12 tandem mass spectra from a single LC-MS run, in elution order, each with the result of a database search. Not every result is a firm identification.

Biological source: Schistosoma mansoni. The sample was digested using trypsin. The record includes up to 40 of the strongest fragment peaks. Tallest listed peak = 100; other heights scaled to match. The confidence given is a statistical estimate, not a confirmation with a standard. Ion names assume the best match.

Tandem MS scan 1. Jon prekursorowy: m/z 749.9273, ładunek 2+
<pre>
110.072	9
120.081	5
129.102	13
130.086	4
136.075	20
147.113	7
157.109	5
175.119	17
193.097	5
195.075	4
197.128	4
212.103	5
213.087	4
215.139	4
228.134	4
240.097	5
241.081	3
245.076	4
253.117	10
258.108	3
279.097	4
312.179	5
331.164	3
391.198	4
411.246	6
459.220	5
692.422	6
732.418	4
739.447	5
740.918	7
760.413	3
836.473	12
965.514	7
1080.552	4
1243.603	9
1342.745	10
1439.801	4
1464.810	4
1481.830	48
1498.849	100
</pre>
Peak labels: y1 at 175.119; y7 at 739.447; y13 at 1342.745; b7 at 760.413; y1-H2O at 157.109; a7 at 732.418; p-H2O 2+ at 740.918; p at 1498.849; immonium F at 120.081
Best match: RPSGFSKIPPIGSR
Confidence: weak

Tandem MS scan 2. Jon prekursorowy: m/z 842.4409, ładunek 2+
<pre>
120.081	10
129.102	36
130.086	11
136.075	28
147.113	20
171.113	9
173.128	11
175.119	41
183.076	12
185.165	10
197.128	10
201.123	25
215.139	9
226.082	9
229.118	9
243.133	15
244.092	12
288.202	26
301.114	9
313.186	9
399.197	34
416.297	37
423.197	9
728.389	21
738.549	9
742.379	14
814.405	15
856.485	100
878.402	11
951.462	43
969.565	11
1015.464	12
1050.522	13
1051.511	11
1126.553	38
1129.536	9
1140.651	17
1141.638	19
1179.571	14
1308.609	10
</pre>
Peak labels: y1 at 147.113; y3 at 416.297; y7 at 856.485; y8 at 969.565; b2 at 171.113; y1-H2O at 129.102; y1-NH3 at 130.086; internal GEN at 301.114
Best match: LGENEGNLPVEDLRK as its M+1 isotope
Confidence: strong

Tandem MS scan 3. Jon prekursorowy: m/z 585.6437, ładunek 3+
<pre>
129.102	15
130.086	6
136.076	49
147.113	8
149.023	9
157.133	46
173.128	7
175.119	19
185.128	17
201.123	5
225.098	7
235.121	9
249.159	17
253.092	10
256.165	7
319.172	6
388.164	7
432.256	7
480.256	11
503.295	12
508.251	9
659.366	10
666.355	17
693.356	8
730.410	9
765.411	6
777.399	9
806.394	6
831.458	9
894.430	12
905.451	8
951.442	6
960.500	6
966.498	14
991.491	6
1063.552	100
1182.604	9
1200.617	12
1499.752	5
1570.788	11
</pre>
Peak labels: y1 at 175.119; y3 at 319.172; y4 at 432.256; y5 at 503.295; y6 at 666.355; y9 at 966.498; y10 at 1063.552; y11 at 1200.617; y14 at 1499.752; y15 at 1570.788; b2 at 185.128; b3 at 256.165; y11-H2O at 1182.604; a2 at 157.133; internal DH-CO at 225.098; internal HP at 235.121; internal DH at 253.092; immonium Y at 136.076
Best match: AIAAIDHPSNVYAIGSR
Confidence: very strong

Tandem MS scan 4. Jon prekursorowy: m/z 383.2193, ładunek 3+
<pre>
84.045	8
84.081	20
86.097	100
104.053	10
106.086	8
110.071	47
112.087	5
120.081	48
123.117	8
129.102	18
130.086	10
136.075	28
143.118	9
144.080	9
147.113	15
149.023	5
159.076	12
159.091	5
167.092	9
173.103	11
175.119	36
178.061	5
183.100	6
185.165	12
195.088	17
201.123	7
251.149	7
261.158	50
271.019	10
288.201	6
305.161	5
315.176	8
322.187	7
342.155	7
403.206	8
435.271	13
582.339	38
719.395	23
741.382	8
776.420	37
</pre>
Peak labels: y1 at 175.119; y2 at 322.187; y3 at 435.271; y4 at 582.339; y5 at 719.395; y6 at 776.420; b2 at 159.076; y2-NH3 at 305.161; internal GH-CO at 167.092; internal GH at 195.088; internal FL at 261.158; internal GHF at 342.155; immonium L/I at 86.097; immonium H at 110.071; immonium R-NH3 at 112.087; immonium F at 120.081
Best match: SAVIGHFLFR as its M+1 isotope
Confidence: very strong

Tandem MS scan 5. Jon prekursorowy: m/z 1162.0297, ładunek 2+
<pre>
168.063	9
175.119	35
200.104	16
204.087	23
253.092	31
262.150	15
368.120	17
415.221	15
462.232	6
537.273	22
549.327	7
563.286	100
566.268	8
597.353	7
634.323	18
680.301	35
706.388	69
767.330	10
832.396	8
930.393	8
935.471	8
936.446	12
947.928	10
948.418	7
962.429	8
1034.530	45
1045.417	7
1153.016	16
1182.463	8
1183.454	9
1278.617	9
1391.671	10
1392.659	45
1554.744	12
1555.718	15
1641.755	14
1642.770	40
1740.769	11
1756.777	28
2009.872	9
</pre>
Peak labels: y1 at 175.119; y2 at 262.150; y6 at 706.388; y8 at 935.471; y9 at 1034.530; y12 at 1391.671; y13 at 1554.744; y14 at 1641.755; y15 at 1756.777; b3 at 200.104; b7 at 680.301; b8 at 767.330; b9 at 930.393; y10-H2O 2+ at 566.268; internal DH at 253.092; internal DHD at 368.120; y14 13C at 1642.770
Best match: AGALDHDSYNQDVNDSMLISR as its M+2 isotope
Confidence: very strong

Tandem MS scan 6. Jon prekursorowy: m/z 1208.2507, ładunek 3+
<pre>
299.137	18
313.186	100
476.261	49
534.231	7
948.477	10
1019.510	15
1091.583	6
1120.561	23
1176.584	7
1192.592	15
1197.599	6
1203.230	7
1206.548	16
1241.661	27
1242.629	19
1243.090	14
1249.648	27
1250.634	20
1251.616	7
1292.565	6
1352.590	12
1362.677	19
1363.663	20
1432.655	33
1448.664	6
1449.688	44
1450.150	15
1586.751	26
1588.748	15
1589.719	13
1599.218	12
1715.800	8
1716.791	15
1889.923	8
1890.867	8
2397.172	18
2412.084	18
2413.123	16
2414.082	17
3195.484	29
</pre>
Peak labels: y4 at 476.261; y9 at 948.477; y10 at 1019.510; y11 at 1120.561; y14 at 1362.677; y15 at 1449.688; y16 at 1586.751; y17 at 1715.800; y24 at 2412.084; y24 2+ at 1206.548; y30 2+ at 1448.664; b3 at 313.186; y15-NH3 at 1432.655; y33-H2O 2+ at 1588.748; b27-NH3 2+ at 1292.565; b31-H2O 2+ at 1450.150; y17 13C at 1716.791
Best match: IQALPNSPGTSAAPEGEANVEHSGNATAGSTQVPFGR as its M+3 isotope
Confidence: moderate
Other possibilities: IQALPN[Deamidated]SPGTSAAPEGEANVEHSGNATAGSTQVPFGR as its M+2 isotope (very weak)
The 1 Da shift has two readings: isotope or deamidation.

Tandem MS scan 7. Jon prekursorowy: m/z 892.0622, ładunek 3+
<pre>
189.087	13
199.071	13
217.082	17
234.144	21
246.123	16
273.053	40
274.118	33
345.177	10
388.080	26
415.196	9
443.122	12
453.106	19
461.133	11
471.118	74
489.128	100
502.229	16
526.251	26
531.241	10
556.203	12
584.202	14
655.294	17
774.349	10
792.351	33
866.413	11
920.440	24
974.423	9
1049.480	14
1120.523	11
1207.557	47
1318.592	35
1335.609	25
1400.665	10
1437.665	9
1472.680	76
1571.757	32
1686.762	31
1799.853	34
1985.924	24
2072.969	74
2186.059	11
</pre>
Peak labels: y2 at 234.144; y4 at 526.251; y5 at 655.294; y6 at 792.351; y7 at 920.440; y8 at 1049.480; y9 at 1120.523; y10 at 1207.557; y11 at 1335.609; y12 at 1472.680; y13 at 1571.757; y14 at 1686.762; y15 at 1799.853; y16 at 1985.924; y17 at 2072.969; y18 at 2186.059; b2 at 273.053; b3 at 388.080; b4 at 489.128; y3-H2O at 345.177; y6-H2O at 774.349; y11-NH3 at 1318.592; b4-H2O at 471.118; b5-H2O at 584.202; a4 at 461.133; internal DT-CO at 189.087; internal DT-H2O at 199.071; internal DT at 217.082; internal SW-CO at 246.123; internal SW at 274.118; internal WLD at 415.196; internal SWLD at 502.229
Best match: C[Pyro-carbamidomethyl]EDTISWLDVHQSAEKHEYESK
Confidence: moderate

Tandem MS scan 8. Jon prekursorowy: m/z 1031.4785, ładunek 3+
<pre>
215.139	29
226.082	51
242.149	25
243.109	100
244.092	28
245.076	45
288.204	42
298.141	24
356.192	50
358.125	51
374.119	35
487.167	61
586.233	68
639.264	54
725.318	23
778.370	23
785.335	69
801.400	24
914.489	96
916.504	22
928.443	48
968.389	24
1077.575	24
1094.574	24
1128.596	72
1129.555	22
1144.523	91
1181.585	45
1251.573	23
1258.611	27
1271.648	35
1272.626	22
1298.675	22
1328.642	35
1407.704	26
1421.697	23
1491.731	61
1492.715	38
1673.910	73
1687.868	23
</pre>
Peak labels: y9 at 928.443; y11 at 1144.523; y13 at 1328.642; b2 at 243.109; b3 at 356.192; b2-NH3 at 226.082
Best match: NQLNWVLDYSSSDQNAITDGSHNLTN[Deamidated]GK
Confidence: very weak
Other possibilities: NQLNWVLDYSSSDQNAITDGSHN[Deamidated]LTNGK (very weak)
Localization is not certain.

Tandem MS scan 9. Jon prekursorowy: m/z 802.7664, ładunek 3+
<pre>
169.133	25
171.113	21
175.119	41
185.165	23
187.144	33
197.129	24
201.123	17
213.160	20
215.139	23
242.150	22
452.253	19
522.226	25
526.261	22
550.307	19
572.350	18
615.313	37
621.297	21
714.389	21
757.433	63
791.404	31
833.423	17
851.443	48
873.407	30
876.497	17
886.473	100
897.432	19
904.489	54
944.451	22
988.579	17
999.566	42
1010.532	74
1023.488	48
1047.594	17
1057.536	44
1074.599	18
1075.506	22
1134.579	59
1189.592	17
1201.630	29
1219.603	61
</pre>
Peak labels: y4 at 452.253; y5 at 615.313; y6 at 714.389; y7 at 851.443; y9 at 1023.488; y11 at 1219.603; b2 at 171.113; b9 at 904.489; b11 at 1074.599; y2-NH3 at 201.123; y7-H2O at 833.423; b9-H2O at 886.473; b10-H2O at 999.566; a9 at 876.497; internal PTADHV at 621.297
Best match: LGLPTADHVLGLPVGN[Deamidated]HVYFSAK
Confidence: strong

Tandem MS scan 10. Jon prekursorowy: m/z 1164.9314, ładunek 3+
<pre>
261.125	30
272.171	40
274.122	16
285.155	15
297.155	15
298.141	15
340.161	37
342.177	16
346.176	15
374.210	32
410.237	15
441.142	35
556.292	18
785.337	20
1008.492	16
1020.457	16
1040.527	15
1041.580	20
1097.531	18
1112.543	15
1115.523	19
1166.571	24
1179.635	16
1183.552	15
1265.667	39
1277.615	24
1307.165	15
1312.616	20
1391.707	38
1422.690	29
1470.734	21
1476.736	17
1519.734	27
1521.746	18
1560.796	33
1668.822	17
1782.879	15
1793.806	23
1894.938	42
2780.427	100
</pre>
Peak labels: y2 at 272.171; y9 at 1041.580; y11 at 1265.667; y17 at 1894.938; b4 at 342.177; internal GNI at 285.155
Best match: AVGNIVTGSDQQTQVVLDC[Carbamidomethyl]GALSHFASLLTHPR as its M+1 isotope
Confidence: weak

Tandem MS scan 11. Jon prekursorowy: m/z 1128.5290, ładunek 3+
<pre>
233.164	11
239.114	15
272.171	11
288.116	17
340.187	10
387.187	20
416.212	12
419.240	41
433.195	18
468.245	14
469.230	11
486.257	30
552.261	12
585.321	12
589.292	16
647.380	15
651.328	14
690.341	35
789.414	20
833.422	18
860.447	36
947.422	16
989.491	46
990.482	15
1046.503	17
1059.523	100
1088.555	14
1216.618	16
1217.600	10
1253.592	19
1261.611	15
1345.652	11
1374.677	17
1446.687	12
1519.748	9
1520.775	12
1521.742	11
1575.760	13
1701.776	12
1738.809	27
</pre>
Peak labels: y2 at 272.171; y3 at 419.240; y6 at 833.422; y8 at 1059.523; y10 at 1253.592; y14 at 1701.776; b16 at 1738.809; a2 at 233.164
Best match: FITHTLGGEGYLNFMGN[Deamidated]EFGHPEWLDFPR as its M+1 isotope
Confidence: weak
Other possibilities: FITHTLGGEGYLNFMGNEFGHPEWLDFPR as its M+2 isotope (very weak); FITHTLGGEGYLN[Deamidated]FMGNEFGHPEWLDFPR as its M+1 isotope (very weak)
The 1 Da shift has two readings: isotope or deamidation.

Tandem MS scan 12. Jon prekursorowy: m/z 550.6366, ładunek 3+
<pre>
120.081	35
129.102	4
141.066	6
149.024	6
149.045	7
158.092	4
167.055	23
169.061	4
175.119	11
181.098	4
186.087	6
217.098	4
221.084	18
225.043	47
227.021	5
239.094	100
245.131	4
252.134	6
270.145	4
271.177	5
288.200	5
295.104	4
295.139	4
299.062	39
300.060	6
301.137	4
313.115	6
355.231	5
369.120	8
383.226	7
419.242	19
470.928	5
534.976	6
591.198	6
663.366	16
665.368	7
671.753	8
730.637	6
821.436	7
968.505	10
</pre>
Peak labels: y1 at 175.119; y2 at 288.200; y3 at 419.242; y5 at 663.366; y7 at 821.436; y8 at 968.505; b2 at 186.087; y2-NH3 at 271.177; b2-NH3 at 169.061; a2 at 158.092; internal PTA-H2O at 252.134; internal PTA at 270.145; internal PTAL at 383.226; immonium F at 120.081
Best match: ANPTALLFSAIMMLR as its M+1 isotope
Confidence: very strong